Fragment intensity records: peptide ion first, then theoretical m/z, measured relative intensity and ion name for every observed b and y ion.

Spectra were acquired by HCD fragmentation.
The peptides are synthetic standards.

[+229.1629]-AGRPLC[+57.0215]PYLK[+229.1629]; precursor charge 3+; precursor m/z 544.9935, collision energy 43
'257.6686': 18 = b3++
'301.2073': 23 = b1
'306.1950': 5 = b4++
'358.2288': 15 = b2
'362.7370': 13 = b5++
'376.2757': 100 = y1
'442.7523': 21 = b6++
'455.2569': 5 = y5++
'489.3598': 68 = y2
'491.2787': 18 = b7++
'514.3299': 10 = b3
'560.3253': 2 = y7++
'572.8104': 26 = b8++
'629.3524': 11 = b9++
'652.4232': 34 = y3
'666.8866': 4 = y9++
'724.4667': 5 = b5
'749.4759': 65 = y4
'884.4974': 2 = b6
'909.5065': 9 = y5
'1119.6433': 9 = y7
'1144.6135': 4 = b8
'1257.6975': 2 = b9

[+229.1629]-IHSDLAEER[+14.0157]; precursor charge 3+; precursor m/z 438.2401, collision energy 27
'189.1346': 10 = y1
'240.6602': 27 = b2++
'284.1762': 15 = b3++
'316.1741': 5 = y5++
'318.1772': 15 = y2
'341.6897': 100 = b4++
'343.2543': 13 = b1
'398.2318': 17 = b5++
'433.7503': 11 = b6++
'447.2198': 26 = y3
'480.3132': 21 = b2
'498.2716': 5 = b7++
'518.2569': 55 = y4
'562.7929': 3 = b8++
'631.3409': 28 = y5
'682.3721': 16 = b4
'746.3679': 13 = y6
'795.4562': 2 = b5
'833.4000': 11 = y7

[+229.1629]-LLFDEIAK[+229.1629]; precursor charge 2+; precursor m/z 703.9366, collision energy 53
'343.2543': 100 = b1
'376.2757': 24 = y1
'447.3128': 21 = y2
'456.3383': 33 = b2
'560.3969': 5 = y3
'603.4067': 6 = b3
'689.4395': 3 = y4
'718.4337': 36 = b4
'804.4664': 1 = y5
'847.4763': 7 = b5

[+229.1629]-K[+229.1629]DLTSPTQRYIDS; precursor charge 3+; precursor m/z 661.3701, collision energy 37
'106.0499': 2 = y1
'221.0768': 4 = y2
'294.2177': 7 = b1++
'351.7312': 100 = b2++
'408.2732': 14 = b3++
'458.7970': 18 = b4++
'502.3130': 25 = b5++
'601.3633': 17 = b7++
'665.3926': 8 = b8++
'702.4550': 5 = b2
'743.4431': 2 = b9++
'815.5391': 2 = b3
'882.4316': 3 = y7
'979.4843': 12 = y8
'1066.5164': 4 = y9
'1167.5641': 5 = y10
'1280.6481': 7 = y11